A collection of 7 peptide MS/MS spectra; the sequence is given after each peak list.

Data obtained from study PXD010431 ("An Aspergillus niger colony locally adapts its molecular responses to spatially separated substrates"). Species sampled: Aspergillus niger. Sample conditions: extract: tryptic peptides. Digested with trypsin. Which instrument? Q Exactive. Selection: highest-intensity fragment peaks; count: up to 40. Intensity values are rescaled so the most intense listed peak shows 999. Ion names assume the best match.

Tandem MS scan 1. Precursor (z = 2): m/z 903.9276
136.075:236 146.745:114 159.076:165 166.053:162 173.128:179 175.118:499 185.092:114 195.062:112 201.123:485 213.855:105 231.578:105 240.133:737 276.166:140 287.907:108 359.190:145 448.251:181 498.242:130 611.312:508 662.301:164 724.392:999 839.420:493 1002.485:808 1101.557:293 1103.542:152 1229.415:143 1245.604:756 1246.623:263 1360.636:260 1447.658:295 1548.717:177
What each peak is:
| m/z | ion |
|---|---|
| 175.118 | y1 +R |
| 276.166 | y2 +T |
| 448.251 | y4 +TA |
| 611.312 | y5 +Y |
| 724.392 | y6 +I |
| 839.420 | y7 +D |
| 1002.485 | y8 +Y |
| 1101.557 | y9 +V |
| 1245.604 | y11 +GS |
| 1360.636 | y12 +D |
| 1447.658 | y13 +S |
| 1548.717 | y14 +T |
| 159.076 | b2 +GT |
| 359.190 | b4 +VT |
| 240.133 | b3-H2O |
| 173.128 | int(TV-CO) |
| 201.123 | int(TV) |
| 136.075 | imm. Y |
Putative peptide: GTVTSDGSVYDIYTATR with an M+1 precursor [99%]

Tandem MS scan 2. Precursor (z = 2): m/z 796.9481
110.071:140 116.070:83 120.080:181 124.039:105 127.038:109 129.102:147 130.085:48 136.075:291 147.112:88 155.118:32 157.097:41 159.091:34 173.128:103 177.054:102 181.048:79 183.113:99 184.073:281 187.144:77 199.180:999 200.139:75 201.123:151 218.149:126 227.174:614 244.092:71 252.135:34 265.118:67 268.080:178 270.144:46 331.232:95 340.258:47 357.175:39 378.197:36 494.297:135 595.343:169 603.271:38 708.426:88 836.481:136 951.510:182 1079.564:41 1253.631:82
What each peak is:
| m/z | ion |
|---|---|
| 147.112 | y1 +K |
| 218.149 | y2 +A |
| 331.232 | y3 +L |
| 494.297 | y4 +Y |
| 595.343 | y5 +T |
| 708.426 | y6 +L |
| 836.481 | y8 +GA |
| 951.510 | y9 +N[+0.9840] |
| 1079.564 | y11 +GA |
| 1253.631 | y13 +SS |
| 227.174 | b2 +LI |
| 340.258 | b3 +L |
| 129.102 | y1-H2O |
| 130.085 | y1-NH3 |
| 200.139 | y2-H2O |
| 201.123 | y2-NH3 |
| 199.180 | a2 |
| 244.092 | int(GAN[+0.9840]) |
| 265.118 | int(TY) |
| 357.175 | int(N[+0.9840]GAL) |
| 136.075 | imm. Y |
Putative peptide: LILSSGAN[+0.9840]GALTYLAK [99%]

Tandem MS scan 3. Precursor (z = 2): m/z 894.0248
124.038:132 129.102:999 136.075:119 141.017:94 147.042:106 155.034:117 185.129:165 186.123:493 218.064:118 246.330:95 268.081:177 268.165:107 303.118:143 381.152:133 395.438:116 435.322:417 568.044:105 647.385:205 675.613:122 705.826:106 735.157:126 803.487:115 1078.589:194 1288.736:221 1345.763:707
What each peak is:
| m/z | ion |
|---|---|
| 647.385 | y5 |
| 1078.589 | y9 |
| 1288.736 | y11 +PL |
| 1345.763 | y12 +G |
| 185.129 | b2 +IA |
| 268.165 | int(GPL) |
| 136.075 | imm. Y |
Putative peptide: IAAGKGPLGFLNPVLYR with an M+1 precursor [90%]

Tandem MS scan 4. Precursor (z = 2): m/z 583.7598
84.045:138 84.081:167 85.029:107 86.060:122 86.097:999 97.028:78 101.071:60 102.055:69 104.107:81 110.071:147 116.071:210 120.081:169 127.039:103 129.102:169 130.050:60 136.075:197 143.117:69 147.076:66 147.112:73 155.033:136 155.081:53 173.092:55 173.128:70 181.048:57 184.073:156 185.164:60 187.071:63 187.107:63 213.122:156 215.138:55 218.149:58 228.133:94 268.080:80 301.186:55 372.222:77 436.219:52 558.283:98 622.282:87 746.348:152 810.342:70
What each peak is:
| m/z | ion |
|---|---|
| 147.112 | y1 +K |
| 218.149 | y2 +A |
| 436.219 | y4 +AM[+15.9949] |
| 622.282 | y6 +GE |
| 810.342 | y8 +GM |
| 228.133 | b3 +GGL |
| 129.102 | y1-H2O |
| 301.186 | y3-CH4SO |
| 372.222 | y4-CH4SO |
| 558.283 | y6-CH4SO |
| 746.348 | y8-CH4SO |
| 84.045 | imm. E-H2O |
| 84.081 | imm. K-NH3 |
| 86.097 | imm. L/I |
| 102.055 | imm. E |
Putative peptide: GGLEGMGEAM[+15.9949]AK [90%]

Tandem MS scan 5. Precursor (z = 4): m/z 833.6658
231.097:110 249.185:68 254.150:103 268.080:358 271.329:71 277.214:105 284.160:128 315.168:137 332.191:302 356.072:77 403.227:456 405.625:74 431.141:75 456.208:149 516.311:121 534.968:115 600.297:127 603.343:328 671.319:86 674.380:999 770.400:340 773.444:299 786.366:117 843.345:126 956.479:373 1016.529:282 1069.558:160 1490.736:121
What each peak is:
| m/z | ion |
|---|---|
| 332.191 | y3 +NAK |
| 403.227 | y4 +A |
| 516.311 | y5 +I |
| 603.343 | y6 +S |
| 674.380 | y7 +A |
| 773.444 | y8 +V |
| 1016.529 | y11 +GDA |
| 770.400 | b8 |
| 956.479 | b9 +W |
| 1069.558 | b10 +I |
| 315.168 | y3-NH3 |
| 231.097 | int(TE) |
| 284.160 | int(PVS) |
| 456.208 | int(PVSGD) |
Putative peptide: AVAGDKEVWITETGWPVSGDSQGDAVASIANAK with an M+2 precursor [90%]

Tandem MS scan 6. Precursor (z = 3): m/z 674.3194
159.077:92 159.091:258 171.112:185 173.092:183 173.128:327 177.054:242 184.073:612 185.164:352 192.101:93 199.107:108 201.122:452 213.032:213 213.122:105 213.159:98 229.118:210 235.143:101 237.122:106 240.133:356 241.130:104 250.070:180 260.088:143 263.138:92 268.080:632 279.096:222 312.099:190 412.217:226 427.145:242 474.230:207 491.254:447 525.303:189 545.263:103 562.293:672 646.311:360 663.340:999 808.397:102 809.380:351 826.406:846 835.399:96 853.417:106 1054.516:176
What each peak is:
| m/z | ion |
|---|---|
| 491.254 | y4 |
| 562.293 | y5 +A |
| 663.340 | y6 +T |
| 826.406 | y7 +Y |
| 1054.516 | y9 +DI |
| 159.077 | b2 +GT |
| 474.230 | y4-NH3 |
| 545.263 | y5-NH3 |
| 646.311 | y6-NH3 |
| 808.397 | y7-H2O |
| 809.380 | y7-NH3 |
| 240.133 | b3-H2O |
| 173.092 | int(TA) |
| 173.128 | int(TV-CO) |
| 201.122 | int(TV) |
| 229.118 | int(DI) |
| 235.143 | int(VY-CO) |
| 260.088 | int(SDG) |
| 263.138 | int(VY) |
| 279.096 | int(YD) |
Putative peptide: GTVTSDGSVYDIYTATRTN [90%]

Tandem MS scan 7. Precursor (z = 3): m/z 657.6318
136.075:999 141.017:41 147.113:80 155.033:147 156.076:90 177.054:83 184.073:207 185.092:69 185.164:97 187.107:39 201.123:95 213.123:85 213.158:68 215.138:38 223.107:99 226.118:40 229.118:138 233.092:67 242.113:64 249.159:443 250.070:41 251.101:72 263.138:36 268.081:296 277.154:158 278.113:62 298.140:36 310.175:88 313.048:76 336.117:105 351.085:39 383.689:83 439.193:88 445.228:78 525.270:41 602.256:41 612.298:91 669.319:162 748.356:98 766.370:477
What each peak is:
| m/z | ion |
|---|---|
| 147.113 | y1 +K |
| 310.175 | y2 +Y |
| 525.270 | y5 +GGT |
| 263.138 | y5^2 |
| 612.298 | y6 +S |
| 669.319 | y7 +G |
| 766.370 | y8 +P |
| 383.689 | y8^2 |
| 277.154 | b2 +YI |
| 298.140 | y6-NH3^2 |
| 748.356 | y8-H2O |
| 249.159 | a2 |
| 185.164 | int(IV-CO) |
| 201.123 | int(VE-CO) |
| 213.158 | int(IV) |
| 223.107 | int(SY-CO) |
| 229.118 | int(VE) |
| 233.092 | int(SY-H2O) |
| 242.113 | int(PGS) |
| 251.101 | int(SY) |
| 278.113 | int(YN) |
| 336.117 | int(YGD) |
| 136.075 | imm. Y |
Putative peptide: YIVESYGDYNPGSGGTYK with an M+1 precursor [90%]